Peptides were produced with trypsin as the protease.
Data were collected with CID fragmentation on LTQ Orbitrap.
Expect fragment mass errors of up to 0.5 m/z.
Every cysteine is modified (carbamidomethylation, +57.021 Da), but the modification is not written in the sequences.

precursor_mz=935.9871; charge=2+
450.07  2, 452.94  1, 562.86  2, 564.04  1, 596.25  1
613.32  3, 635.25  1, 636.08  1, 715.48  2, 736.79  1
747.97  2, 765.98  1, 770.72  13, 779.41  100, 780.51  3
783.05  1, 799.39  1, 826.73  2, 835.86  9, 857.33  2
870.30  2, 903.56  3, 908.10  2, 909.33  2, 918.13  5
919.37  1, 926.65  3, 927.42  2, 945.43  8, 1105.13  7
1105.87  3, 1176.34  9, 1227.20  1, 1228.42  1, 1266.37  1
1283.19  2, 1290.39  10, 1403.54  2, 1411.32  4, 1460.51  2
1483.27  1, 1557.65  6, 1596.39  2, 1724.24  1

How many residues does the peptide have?
Residues: 17.

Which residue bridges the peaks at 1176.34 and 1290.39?
The observed gap, 114.05, agrees with the residue mass of asparagine (N), 114.04.

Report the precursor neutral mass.
From (m/z − 1.00728) × 2 we get 1869.960 Da.

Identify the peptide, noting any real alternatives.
{"LSIPGLNACPNCGELKK": "99%"}

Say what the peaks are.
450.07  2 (unassigned), 452.94  1 (unassigned), 562.86  2 (unassigned), 564.04  1 (unassigned), 596.25  1 (unassigned)
613.32  3 (unassigned), 635.25  1 (unassigned), 636.08  1 (unassigned), 715.48  2 (unassigned), 736.79  1 (unassigned)
747.97  2 (unassigned), 765.98  1 (unassigned), 770.72  13 (y14-H2O^2 or y14-NH3^2), 779.41  100 (y14^2), 780.51  3 (unassigned)
783.05  1 (unassigned), 799.39  1 (unassigned), 826.73  2 (y15-H2O^2), 835.86  9 (y15^2), 857.33  2 (unassigned)
870.30  2 (unassigned), 903.56  3 (unassigned), 908.10  2 (unassigned), 909.33  2 (unassigned), 918.13  5 (unassigned)
919.37  1 (unassigned), 926.65  3 (unassigned), 927.42  2 (unassigned), 945.43  8 (y8), 1105.13  7 (unassigned)
1105.87  3 (unassigned), 1176.34  9 (y10), 1227.20  1 (unassigned), 1228.42  1 (unassigned), 1266.37  1 (unassigned)
1283.19  2 (unassigned), 1290.39  10 (y11), 1403.54  2 (unassigned), 1411.32  4 (unassigned), 1460.51  2 (unassigned)
1483.27  1 (unassigned), 1557.65  6 (y14), 1596.39  2 (b15), 1724.24  1 (unassigned)

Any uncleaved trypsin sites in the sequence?
After K16; 1 in total.

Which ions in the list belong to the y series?
y8, y10, y11, y14 and y15.

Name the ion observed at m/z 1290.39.
The signal at m/z 1290.39 corresponds to y11, namely the last 11 residues (NACPNCGELKK), charge 1+.